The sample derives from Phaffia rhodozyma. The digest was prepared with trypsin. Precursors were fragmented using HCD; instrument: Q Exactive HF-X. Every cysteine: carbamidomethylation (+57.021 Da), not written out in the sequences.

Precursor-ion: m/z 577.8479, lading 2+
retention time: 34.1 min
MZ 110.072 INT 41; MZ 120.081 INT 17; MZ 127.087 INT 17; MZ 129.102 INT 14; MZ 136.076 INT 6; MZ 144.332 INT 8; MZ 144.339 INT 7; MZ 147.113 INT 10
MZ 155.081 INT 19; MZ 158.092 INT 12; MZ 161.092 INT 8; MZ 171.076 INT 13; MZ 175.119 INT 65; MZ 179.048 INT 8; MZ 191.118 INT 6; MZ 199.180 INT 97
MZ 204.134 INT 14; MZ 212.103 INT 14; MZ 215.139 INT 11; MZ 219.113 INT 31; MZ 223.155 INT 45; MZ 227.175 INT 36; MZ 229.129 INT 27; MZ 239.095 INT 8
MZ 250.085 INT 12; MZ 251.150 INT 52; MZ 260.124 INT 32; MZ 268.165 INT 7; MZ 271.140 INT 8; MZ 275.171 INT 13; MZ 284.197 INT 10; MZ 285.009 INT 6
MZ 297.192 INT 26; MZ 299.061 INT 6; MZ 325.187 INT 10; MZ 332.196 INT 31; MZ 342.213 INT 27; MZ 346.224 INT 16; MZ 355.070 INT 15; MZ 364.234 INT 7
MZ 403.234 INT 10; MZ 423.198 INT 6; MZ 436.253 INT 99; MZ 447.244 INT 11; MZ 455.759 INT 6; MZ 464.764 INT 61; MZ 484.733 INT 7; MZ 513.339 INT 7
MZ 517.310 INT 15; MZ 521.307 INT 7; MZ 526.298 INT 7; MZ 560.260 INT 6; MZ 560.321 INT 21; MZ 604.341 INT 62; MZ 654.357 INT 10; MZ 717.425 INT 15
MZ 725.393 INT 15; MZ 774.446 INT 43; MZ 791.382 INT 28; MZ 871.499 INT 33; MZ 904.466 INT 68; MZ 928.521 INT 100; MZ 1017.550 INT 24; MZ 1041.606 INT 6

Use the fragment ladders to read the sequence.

Since the precursor at m/z 577.8479 has charge 2+, its neutral mass is 1153.681 Da.

y ions: C-terminus first, starting mass water plus a proton (19.018):
y1 147.113: +128.095 = K
y2 204.134: +57.021 = G
y3 275.171: +71.037 = A
y? 517.310: +242.139 = a gap consistent with E + L/I, or K + N
y? 604.341: +87.031 = S
y? 717.425: +113.084 = L/I
y? 774.446: +57.021 = G
y? 871.499: +97.053 = P
y? 928.521: +57.022 = G
y? 1041.606: +113.085 = L/I
Last y ion to whole peptide (MH+): 113.08 = L/I

b series (read from the N-terminus; start 1.007, a proton):
b2 227.175: +226.168 = a mass that would fit L/I + L/I
b3 284.197: +57.022 = G

From these steps alone: LLGPGLS<gap 242.139>AGK. I and L are not distinguished.

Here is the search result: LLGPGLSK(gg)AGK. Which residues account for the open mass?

242.139 Da is K(gg), whose residues add up to 242.138.
Calculated mass 1153.682 Da; observed 1153.681 Da.

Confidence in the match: confident, 99%
Fragment matches: {"127.087": "int GP-CO", "129.102": "y1-H2O", "147.113": "y1", "155.081": "int GP", "199.180": "a2", "204.134": "y2", "212.103": "int GPG", "227.175": "b2", "268.165": "int LGP", "275.171": "y3", "284.197": "b3", "325.187": "int LGPG", "436.253": "y8++", "455.759": "y9-H2O++", "464.764": "y9++", "517.310": "y4", "521.307": "y10++", "604.341": "y5", "717.425": "y6", "774.446": "y7", "871.499": "y8", "928.521": "y9", "1041.606": "y10"}
Apparently also in the isolation window: HLITLNQCR, charge 2, m/z 577.81; its peaks: y1 175.119, b2 251.150, b3 364.234, y6 791.382, y7 904.466, y8 1017.550